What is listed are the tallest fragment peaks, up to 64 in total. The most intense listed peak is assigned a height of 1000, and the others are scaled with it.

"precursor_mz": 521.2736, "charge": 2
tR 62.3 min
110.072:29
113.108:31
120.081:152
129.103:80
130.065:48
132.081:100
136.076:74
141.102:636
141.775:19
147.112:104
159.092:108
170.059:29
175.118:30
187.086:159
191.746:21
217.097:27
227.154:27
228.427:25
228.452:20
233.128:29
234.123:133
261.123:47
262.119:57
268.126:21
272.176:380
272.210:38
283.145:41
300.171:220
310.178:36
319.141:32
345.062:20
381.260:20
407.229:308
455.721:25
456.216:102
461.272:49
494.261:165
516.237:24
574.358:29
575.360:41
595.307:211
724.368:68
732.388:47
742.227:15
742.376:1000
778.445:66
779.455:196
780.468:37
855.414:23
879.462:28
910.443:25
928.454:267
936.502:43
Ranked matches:
#1 LWFTSPYK [99%]
Formula: C53H72N10O12; Monoisotopic mass: 1040.5331 Da; Mass error: -0.5 ppm; Explained intensity: 61%; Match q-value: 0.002; Measured neutral mass: 1040.533 Da; Peptide ends: one end was not made by the enzyme
Annotated peaks:
110.072:29 none
113.108:31 none
120.081:152 immonium F
129.103:80 y1-H2O
130.065:48 none
132.081:100 none
136.076:74 immonium Y
141.102:636 none
141.775:19 none
147.112:104 y1
159.092:108 immonium W
170.059:29 none
175.118:30 none
187.086:159 none
191.746:21 none
217.097:27 none
227.154:27 none
228.427:25 none
228.452:20 none
233.128:29 int(PY-CO)
234.123:133 none
261.123:47 int(PY)
262.119:57 none
268.126:21 none
272.176:380 a2
272.210:38 none
283.145:41 none
300.171:220 b2
310.178:36 y2
319.141:32 none
345.062:20 none
381.260:20 none
407.229:308 y3
455.721:25 none
456.216:102 y7-NH3^2
461.272:49 none
494.261:165 y4
516.237:24 none
574.358:29 none
575.360:41 none
595.307:211 y5
724.368:68 y6-H2O
732.388:47 none
742.227:15 none
742.376:1000 y6
778.445:66 none
779.455:196 none
780.468:37 none
855.414:23 none
879.462:28 none
910.443:25 y7-H2O
928.454:267 y7
936.502:43 none

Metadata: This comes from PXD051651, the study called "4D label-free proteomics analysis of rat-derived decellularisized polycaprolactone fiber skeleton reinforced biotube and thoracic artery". The specimen is from Rattus norvegicus. Sample details: material: decellularized polycaprolactone fiber reinforced biotube. Proteolytic enzyme: trypsin. MS/MS on Orbitrap Fusion, fragmentation by HCD.